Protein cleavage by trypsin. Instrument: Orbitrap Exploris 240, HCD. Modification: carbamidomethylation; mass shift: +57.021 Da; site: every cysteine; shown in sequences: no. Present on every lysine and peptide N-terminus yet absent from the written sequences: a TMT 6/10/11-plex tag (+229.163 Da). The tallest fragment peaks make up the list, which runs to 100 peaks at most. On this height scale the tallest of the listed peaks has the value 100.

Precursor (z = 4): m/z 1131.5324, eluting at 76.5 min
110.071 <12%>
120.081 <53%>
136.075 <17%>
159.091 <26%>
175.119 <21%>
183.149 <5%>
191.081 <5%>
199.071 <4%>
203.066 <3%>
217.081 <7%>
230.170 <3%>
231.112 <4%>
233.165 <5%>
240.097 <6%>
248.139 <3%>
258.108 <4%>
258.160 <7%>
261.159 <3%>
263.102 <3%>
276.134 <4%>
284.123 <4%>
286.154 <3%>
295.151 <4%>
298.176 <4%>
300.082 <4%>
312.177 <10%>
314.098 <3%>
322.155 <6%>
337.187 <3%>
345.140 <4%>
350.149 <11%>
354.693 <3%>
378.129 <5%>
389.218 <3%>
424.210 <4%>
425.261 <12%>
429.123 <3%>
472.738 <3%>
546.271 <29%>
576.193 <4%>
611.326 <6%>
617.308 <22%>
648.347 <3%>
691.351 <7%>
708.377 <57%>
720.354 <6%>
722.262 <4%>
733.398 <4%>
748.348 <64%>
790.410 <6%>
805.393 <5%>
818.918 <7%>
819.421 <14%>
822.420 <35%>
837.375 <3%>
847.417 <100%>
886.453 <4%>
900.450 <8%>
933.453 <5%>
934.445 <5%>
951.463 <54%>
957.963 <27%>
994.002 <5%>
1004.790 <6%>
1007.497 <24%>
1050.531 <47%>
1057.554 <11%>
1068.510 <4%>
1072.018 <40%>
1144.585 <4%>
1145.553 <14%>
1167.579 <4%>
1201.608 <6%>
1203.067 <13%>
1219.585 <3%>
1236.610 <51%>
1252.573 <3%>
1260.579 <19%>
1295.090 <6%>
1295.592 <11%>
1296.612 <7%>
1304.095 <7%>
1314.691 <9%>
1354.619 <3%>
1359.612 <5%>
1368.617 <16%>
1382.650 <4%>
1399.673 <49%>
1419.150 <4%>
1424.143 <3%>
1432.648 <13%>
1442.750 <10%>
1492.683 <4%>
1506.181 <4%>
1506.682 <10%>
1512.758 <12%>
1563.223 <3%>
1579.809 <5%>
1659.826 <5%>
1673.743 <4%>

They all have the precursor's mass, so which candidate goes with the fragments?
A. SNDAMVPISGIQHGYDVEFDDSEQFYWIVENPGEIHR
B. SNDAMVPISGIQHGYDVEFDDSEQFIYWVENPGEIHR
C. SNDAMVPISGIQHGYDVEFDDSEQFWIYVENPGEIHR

Choice B (SNDAMVPISGIQHGYDVEFDDSEQFIYWVENPGEIHR).

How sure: 99%
Annotated peaks: y1 at 175.119; y2 at 312.177; y3 at 425.261; y5 at 611.326; y6 at 708.377; y6++ at 354.693; y7 at 822.420; y8 at 951.463; y9 at 1050.531; y10 at 1236.610; y11 at 1399.673; y12 at 1512.758; y13 at 1659.826; y20+++ at 837.375; b3 at 546.271; b4 at 617.308; b5 at 748.348; b6 at 847.417; b8 at 1057.554; b9 at 1144.585; b10 at 1201.608; b11 at 1314.691; b12 at 1442.750; b13 at 1579.809; b13++ at 790.410; b14++ at 818.918; b15++ at 900.450; b16++ at 957.963; b17++ at 1007.497; b18++ at 1072.018; b19++ at 1145.553; b20++ at 1203.067; b21++ at 1260.579; b22++ at 1304.095; b23++ at 1368.617; b24++ at 1432.648; b25++ at 1506.181; y2-NH3 at 295.151; y6-NH3 at 691.351; y7-NH3 at 805.393; y8-H2O at 933.453; y8-NH3 at 934.445; y10-NH3 at 1219.585; y11-NH3 at 1382.650; b22-H2O++ at 1295.090; b22-NH3++ at 1295.592; b23-H2O++ at 1359.612; b24-NH3++ at 1424.143; a5 at 720.354; a6 at 819.421; internal SE-H2O at 199.071; internal DS at 203.066; internal SE at 217.081; internal FI-CO at 233.165; internal EQ-H2O at 240.097; internal QF-CO at 248.139; internal EQ at 258.108; internal WV-CO at 258.160; internal FI at 261.159; internal FD at 263.102; internal QF at 276.134; internal PGE at 284.123; internal WV at 286.154; internal PIS at 298.176; internal YW-CO at 322.155; internal SEQ at 345.140; internal YW at 350.149; internal FDD at 378.129; internal QFI at 389.218; imm. H at 110.071; imm. F at 120.081; imm. Y at 136.075; imm. W at 159.091; tag ion at 230.170; b25++ iso1 at 1506.682